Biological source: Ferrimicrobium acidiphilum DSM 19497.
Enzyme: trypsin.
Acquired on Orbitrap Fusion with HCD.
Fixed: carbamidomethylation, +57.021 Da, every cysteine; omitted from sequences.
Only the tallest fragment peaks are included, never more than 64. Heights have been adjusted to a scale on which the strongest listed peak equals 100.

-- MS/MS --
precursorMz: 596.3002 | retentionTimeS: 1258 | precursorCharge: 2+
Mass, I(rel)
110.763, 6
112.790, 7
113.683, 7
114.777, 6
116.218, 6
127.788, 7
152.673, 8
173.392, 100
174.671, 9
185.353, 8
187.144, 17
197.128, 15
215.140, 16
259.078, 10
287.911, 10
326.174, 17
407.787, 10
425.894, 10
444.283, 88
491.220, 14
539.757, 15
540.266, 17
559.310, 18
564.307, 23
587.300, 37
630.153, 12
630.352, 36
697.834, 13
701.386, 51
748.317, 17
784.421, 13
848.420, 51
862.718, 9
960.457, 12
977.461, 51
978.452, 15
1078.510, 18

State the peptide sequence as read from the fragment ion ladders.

The neutral mass of the precursor (m/z 596.3002, 2+) is 1190.586 Da.

y series from the C-terminal end, starting value H2O + H+ (19.018):
y 444.283: +425.265 = an open gap
y 559.310: +115.027 = D
y 630.352: +71.042 = A
y 701.386: +71.034 = A
y 848.420: +147.034 = M(+15.99)
y 977.461: +129.041 = E
y 1078.510: +101.049 = T
Last y ion to whole peptide (MH+): 113.08 = L/I

The b series goes from the N-terminus, and its starting value is a proton (1.007):
b2 215.140: +214.133 = a gap (could be L/I + T, in either order)
b4 491.220: +276.080 = a gap (could be E + M(+15.99), in either order)
b 748.317: +257.097 = a gap (could be A + W, or C(+57.02) + P, or E + Q, in either order)
From the last b ion to the whole peptide (MH+ - H2O): 425.27 = an open gap

Sequence with mass gaps: LTEM[Oxidation]AAD(425.265 Da). Each L may be isoleucine.

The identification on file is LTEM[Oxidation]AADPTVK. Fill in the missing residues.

425.265: PTVK, 425.264 by calculation
Peptide mass: 1190.585 Da (calculated).

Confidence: 99%
Annotation: 187.14: a2; 197.13: b2-H2O; 215.14: b2; 326.17: b3-H2O; 444.28: y4; 491.22: b4; 539.76: y10²⁺; 559.31: y5; 587.30: precursor-H2O²⁺; 630.35: y6; 701.39: y7; 748.32: b7; 784.42: y8-CH4SO; 848.42: y8; 977.46: y9; 1078.51: y10